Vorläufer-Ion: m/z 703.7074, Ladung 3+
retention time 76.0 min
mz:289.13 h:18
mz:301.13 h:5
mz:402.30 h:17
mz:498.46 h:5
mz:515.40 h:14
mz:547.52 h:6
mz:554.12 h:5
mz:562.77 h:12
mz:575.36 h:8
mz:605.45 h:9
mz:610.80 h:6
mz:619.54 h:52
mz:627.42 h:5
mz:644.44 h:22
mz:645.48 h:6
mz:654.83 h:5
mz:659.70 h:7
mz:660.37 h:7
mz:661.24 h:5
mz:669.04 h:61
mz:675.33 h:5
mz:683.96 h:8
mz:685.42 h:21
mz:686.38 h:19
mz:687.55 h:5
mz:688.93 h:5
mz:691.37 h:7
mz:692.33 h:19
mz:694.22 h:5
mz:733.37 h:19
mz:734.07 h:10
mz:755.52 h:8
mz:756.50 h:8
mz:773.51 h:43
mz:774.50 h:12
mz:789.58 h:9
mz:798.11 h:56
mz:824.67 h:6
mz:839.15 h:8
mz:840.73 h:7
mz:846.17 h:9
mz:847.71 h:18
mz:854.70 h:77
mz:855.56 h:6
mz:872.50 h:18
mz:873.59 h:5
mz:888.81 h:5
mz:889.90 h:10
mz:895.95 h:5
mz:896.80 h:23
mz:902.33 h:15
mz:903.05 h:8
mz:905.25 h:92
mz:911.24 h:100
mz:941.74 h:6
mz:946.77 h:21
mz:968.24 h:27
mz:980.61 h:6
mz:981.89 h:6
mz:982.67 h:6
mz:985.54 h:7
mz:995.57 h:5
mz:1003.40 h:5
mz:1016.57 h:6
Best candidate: NWDGGRPVIELVEEILNR
Confidence in the match: 0.99
Competing matches: none close
Mods: none
Formula: C93H149N27O29
Bond coverage: 11 of 17
Precursor neutral mass: 2108.100 Da
Residues the ladder does not order: N1-W2, G4-I9
Ion assignments: 289.13 y(2), 402.30 y(3), 515.40 y(4), 644.44 y(5), 773.51 y(6), 872.50 y(7), 985.54 y(8), 847.71 y(15)²⁺, 905.25 y(16)²⁺, 301.13 b(2), 995.57 b(9), 562.77 b(10)²⁺, 619.54 b(11)²⁺, 669.04 b(12)²⁺, 733.37 b(13)²⁺, 798.11 b(14)²⁺, 854.70 b(15)²⁺, 911.24 b(16)²⁺, 968.24 b(17)²⁺, 627.42 y(5)-NH3, 756.50 y(6)-NH3, 605.45 y(10)-H2O²⁺, 645.48 y(5) M+1, 774.50 y(6) M+1, 873.59 y(7) M+1

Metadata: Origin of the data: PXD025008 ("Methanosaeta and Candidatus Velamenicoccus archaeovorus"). Sample conditions: run type: fraction series; organism: Methanosaeta and Candidatus Velamenicoccus archaeovorus (enrichment culture); material: cells; medium: methanogenic medium with limonene as carbon source; fraction: gel slice 10. Digestion of the proteins employed trypsin. Mass spectrometer: LTQ Orbitrap Velos. Fragmentation method: CID. Fragment tolerance: 0.5 m/z.